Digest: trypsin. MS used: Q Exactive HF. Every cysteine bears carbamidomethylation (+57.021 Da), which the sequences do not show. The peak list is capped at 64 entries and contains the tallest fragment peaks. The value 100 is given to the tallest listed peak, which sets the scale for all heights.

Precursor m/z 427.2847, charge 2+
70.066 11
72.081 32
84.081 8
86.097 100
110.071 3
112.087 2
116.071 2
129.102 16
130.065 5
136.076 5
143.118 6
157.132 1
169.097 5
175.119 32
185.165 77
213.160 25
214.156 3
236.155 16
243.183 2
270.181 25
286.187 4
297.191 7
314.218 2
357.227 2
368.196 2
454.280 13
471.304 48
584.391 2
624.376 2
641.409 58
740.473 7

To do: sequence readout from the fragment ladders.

The neutral mass is 852.555 Da for the 2+ precursor at m/z 427.2847.

y series, reading in from the C-terminus, initial value water plus a proton (19.018):
y1 175.119: +156.101 = R
y ion 471.304: +296.185 = residues not identified by this step
y ion 584.391: +113.087 = L/I
y ion 641.409: +57.018 = G
y ion 740.473: +99.064 = V
End of the y ladder to MH+: 113.09 = L/I

For the b series, read from the N-terminus and start from a proton (1.007):
b2 213.160: +212.153 = a gap that fits L/I + V (order open)
b3 270.181: +57.021 = G

The steps fix LVGL[gap 296.185]R, where a mass stands for residues that they leave open. Leu and Ile weigh the same, so both are written L.

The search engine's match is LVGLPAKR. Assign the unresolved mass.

- PAK: calculated 296.185, observed 296.185
The whole peptide comes to 852.555 Da, against 852.555 measured.

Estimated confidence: 99%
Annotated peaks:
mz,ion
86.097,imm(L/I)
185.165,a2
641.409,y6
471.304,y4
175.119,y1
72.081,imm(V)
270.181,b3
213.160,b2
236.155,y4^2+
454.280,y4-17
70.066,imm(P)
84.081,imm(K-17)
740.473,y7
297.191,int PAK
169.097,int PA
286.187,y2-17
624.376,y6-17
584.391,y5
112.087,imm(R-17)
357.227,y3-17